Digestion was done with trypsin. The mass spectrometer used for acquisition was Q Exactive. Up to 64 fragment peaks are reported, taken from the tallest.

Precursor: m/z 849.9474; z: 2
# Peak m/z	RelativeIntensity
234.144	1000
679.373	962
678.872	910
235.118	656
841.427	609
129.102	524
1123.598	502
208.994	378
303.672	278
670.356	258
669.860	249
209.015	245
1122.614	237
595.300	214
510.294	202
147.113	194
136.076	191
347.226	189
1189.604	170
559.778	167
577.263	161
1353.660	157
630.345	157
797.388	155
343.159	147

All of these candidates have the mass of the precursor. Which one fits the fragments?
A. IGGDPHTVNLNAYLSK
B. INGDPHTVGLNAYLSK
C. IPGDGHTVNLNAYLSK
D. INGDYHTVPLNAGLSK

IGGDPHTVNLNAYLSK, labeled A.

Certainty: 0.99
What each peak is:
234.144 → y2
679.373 → y12++ 13C
678.872 → y12++
235.118 → internal PH
841.427 → precursor-NH3++
129.102 → y1-H2O
670.356 → y12-NH3++
669.860 → y12-H2O++
1122.614 → y10
595.300 → b12++
510.294 → y4
147.113 → y1
136.076 → immonium Y
347.226 → y3
1189.604 → b12
559.778 → b11++
577.263 → b6
630.345 → y11++
343.159 → b4